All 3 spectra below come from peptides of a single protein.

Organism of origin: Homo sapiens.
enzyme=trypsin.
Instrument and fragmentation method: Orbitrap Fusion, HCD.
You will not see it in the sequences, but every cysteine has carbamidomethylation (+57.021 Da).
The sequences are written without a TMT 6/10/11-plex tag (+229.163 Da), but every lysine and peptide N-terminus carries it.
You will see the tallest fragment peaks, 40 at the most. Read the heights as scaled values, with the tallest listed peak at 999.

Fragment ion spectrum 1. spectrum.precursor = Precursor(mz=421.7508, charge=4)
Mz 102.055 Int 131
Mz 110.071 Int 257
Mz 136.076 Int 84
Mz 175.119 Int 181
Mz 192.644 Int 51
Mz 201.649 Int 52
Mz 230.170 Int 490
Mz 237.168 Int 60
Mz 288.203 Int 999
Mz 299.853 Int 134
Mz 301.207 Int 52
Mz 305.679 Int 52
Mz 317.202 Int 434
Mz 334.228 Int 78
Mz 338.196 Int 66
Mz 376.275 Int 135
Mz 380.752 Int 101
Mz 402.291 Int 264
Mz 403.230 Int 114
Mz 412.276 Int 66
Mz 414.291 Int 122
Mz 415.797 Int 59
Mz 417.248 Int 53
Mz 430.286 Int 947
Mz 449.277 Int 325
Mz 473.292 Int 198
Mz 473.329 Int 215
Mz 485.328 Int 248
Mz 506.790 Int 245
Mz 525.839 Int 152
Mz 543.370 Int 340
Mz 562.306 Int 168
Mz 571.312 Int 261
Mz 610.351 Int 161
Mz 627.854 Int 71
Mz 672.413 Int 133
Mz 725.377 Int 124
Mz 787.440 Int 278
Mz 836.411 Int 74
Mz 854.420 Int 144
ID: SILEDHKDLR
Posterior probability: 0.99
Matched peaks:
Mz 102.055 Int 131 immonium E
Mz 110.071 Int 257 immonium H
Mz 136.076 Int 84 none
Mz 175.119 Int 181 y1
Mz 192.644 Int 51 none
Mz 201.649 Int 52 none
Mz 230.170 Int 490 intact tag
Mz 237.168 Int 60 none
Mz 288.203 Int 999 y2
Mz 299.853 Int 134 y5+++
Mz 301.207 Int 52 none
Mz 305.679 Int 52 none
Mz 317.202 Int 434 b1
Mz 334.228 Int 78 none
Mz 338.196 Int 66 y6+++
Mz 376.275 Int 135 none
Mz 380.752 Int 101 y4++
Mz 402.291 Int 264 a2
Mz 403.230 Int 114 y3
Mz 412.276 Int 66 b2-H2O
Mz 414.291 Int 122 none
Mz 415.797 Int 59 none
Mz 417.248 Int 53 precursor-H2O++++
Mz 430.286 Int 947 b2
Mz 449.277 Int 325 y5++
Mz 473.292 Int 198 internal KD
Mz 473.329 Int 215 none
Mz 485.328 Int 248 none
Mz 506.790 Int 245 y6++
Mz 525.839 Int 152 none
Mz 543.370 Int 340 b3
Mz 562.306 Int 168 y7-H2O++
Mz 571.312 Int 261 y7++
Mz 610.351 Int 161 internal DHK
Mz 627.854 Int 71 y8++
Mz 672.413 Int 133 b4
Mz 725.377 Int 124 internal DHKD
Mz 787.440 Int 278 b5
Mz 836.411 Int 74 none
Mz 854.420 Int 144 none

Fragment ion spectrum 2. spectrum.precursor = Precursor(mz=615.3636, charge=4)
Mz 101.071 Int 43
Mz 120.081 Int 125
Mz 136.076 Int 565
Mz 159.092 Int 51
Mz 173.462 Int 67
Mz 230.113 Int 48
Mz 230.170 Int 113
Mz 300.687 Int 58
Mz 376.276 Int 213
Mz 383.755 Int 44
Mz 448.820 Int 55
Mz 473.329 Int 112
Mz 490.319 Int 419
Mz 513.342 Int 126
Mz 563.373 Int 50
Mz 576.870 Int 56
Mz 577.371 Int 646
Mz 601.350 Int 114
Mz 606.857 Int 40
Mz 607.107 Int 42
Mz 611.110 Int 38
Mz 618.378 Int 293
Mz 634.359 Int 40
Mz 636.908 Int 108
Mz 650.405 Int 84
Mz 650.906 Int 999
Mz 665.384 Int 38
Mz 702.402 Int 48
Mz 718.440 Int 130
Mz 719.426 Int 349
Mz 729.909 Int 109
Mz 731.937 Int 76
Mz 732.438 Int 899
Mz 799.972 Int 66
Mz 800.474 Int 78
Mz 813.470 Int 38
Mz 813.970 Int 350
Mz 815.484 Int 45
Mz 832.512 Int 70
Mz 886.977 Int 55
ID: KLPVEQFYYLTQNK
Posterior probability: 0.99
Matched peaks:
Mz 101.071 Int 43 immonium Q
Mz 120.081 Int 125 immonium F
Mz 136.076 Int 565 immonium Y
Mz 159.092 Int 51 none
Mz 173.462 Int 67 none
Mz 230.113 Int 48 internal TQ
Mz 230.170 Int 113 intact tag
Mz 300.687 Int 58 none
Mz 376.276 Int 213 y1
Mz 383.755 Int 44 none
Mz 448.820 Int 55 b4++
Mz 473.329 Int 112 none
Mz 490.319 Int 419 y2
Mz 513.342 Int 126 b5++
Mz 563.373 Int 50 none
Mz 576.870 Int 56 none
Mz 577.371 Int 646 b6++
Mz 601.350 Int 114 y3-NH3
Mz 606.857 Int 40 none
Mz 607.107 Int 42 none
Mz 611.110 Int 38 precursor-NH3++++
Mz 618.378 Int 293 y3
Mz 634.359 Int 40 none
Mz 636.908 Int 108 none
Mz 650.405 Int 84 none
Mz 650.906 Int 999 b7++
Mz 665.384 Int 38 none
Mz 702.402 Int 48 y4-NH3
Mz 718.440 Int 130 none
Mz 719.426 Int 349 y4
Mz 729.909 Int 109 none
Mz 731.937 Int 76 none
Mz 732.438 Int 899 b8++
Mz 799.972 Int 66 none
Mz 800.474 Int 78 none
Mz 813.470 Int 38 none
Mz 813.970 Int 350 b9++
Mz 815.484 Int 45 y5-NH3
Mz 832.512 Int 70 y5
Mz 886.977 Int 55 none

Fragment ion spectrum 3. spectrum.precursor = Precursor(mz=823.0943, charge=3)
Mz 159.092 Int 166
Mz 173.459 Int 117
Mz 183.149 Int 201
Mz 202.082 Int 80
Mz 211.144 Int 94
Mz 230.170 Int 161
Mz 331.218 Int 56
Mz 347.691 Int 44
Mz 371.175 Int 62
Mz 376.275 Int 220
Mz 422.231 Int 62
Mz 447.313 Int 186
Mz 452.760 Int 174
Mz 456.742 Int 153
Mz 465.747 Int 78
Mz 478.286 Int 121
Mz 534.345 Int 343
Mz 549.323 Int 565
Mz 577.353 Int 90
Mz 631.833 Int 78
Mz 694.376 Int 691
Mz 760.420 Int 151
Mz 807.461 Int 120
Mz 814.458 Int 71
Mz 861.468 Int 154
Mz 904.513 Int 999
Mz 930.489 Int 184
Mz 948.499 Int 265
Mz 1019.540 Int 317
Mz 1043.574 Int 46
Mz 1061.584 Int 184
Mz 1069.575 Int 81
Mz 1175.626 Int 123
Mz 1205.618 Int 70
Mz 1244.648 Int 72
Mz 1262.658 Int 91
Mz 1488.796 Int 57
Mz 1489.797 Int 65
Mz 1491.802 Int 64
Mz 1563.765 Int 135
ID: TFAPNTSLNSWDPICSAK
Posterior probability: 0.99
Matched peaks:
Mz 159.092 Int 166 immonium W
Mz 173.459 Int 117 none
Mz 183.149 Int 201 internal PI-CO
Mz 202.082 Int 80 internal NS
Mz 211.144 Int 94 internal PI
Mz 230.170 Int 161 intact tag
Mz 331.218 Int 56 b1
Mz 347.691 Int 44 y4++
Mz 371.175 Int 62 internal PIC
Mz 376.275 Int 220 y1
Mz 422.231 Int 62 none
Mz 447.313 Int 186 y2
Mz 452.760 Int 174 y6++
Mz 456.742 Int 153 none
Mz 465.747 Int 78 none
Mz 478.286 Int 121 b2
Mz 534.345 Int 343 y3
Mz 549.323 Int 565 b3
Mz 577.353 Int 90 none
Mz 631.833 Int 78 none
Mz 694.376 Int 691 y4
Mz 760.420 Int 151 b5
Mz 807.461 Int 120 y5
Mz 814.458 Int 71 none
Mz 861.468 Int 154 b6
Mz 904.513 Int 999 y6
Mz 930.489 Int 184 b7-H2O
Mz 948.499 Int 265 b7
Mz 1019.540 Int 317 y7
Mz 1043.574 Int 46 b8-H2O
Mz 1061.584 Int 184 b8
Mz 1069.575 Int 81 none
Mz 1175.626 Int 123 b9
Mz 1205.618 Int 70 y8
Mz 1244.648 Int 72 b10-H2O
Mz 1262.658 Int 91 b10
Mz 1488.796 Int 57 none
Mz 1489.797 Int 65 none
Mz 1491.802 Int 64 none
Mz 1563.765 Int 135 b12

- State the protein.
  Sperm-associated microtubule inner protein 4 (SPMIP4, Q8N865).

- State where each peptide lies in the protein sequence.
  KLPVEQFYYLTQNK (105-118), TFAPNTSLNSWDPICSAK (247-264), SILEDHKDLR (560-569).

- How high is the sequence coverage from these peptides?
  Coverage 7% (42/590 residues).